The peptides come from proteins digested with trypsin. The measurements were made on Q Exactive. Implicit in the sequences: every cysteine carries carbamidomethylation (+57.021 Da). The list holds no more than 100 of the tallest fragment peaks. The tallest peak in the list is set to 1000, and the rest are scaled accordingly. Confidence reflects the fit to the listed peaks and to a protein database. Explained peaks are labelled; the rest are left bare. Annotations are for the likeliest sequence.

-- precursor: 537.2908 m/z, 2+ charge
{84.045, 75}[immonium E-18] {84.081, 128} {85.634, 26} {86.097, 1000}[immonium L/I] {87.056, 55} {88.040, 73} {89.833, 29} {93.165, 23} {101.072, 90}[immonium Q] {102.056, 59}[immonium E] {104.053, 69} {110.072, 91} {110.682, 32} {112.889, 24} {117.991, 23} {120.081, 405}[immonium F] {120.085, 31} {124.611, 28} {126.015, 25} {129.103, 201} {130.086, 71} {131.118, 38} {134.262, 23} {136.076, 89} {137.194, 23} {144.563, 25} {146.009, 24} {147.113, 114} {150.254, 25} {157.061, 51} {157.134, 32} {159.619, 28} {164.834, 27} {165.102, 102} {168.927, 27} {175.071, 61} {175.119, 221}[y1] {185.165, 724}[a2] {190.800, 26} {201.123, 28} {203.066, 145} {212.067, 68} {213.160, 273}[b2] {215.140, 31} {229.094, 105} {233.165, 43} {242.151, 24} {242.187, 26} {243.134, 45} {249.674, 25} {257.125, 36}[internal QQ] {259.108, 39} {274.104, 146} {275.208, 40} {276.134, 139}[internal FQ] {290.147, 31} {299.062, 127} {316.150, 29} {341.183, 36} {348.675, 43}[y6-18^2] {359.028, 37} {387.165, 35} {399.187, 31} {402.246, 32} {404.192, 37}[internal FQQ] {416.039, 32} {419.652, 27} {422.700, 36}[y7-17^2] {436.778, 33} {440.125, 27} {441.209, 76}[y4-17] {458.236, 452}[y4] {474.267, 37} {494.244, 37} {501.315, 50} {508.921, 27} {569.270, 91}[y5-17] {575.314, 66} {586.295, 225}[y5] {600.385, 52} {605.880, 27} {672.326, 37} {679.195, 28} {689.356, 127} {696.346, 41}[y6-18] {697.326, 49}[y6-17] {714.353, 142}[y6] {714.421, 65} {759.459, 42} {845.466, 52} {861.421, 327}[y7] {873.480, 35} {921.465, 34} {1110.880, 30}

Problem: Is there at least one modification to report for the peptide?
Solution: Negative.

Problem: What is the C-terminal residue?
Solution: R, that is, arginine.

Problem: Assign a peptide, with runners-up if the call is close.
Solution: VIFQQPGER
Probability: 99%
Close rivals: nothing close
Apparently also in the isolation window: SDALNTAIDR (2+, m/z 538.27): 203.066: b2, 274.104: b3, 290.147: y2, 474.267: y4, 575.314: y5, 689.356: y6, 873.480: y8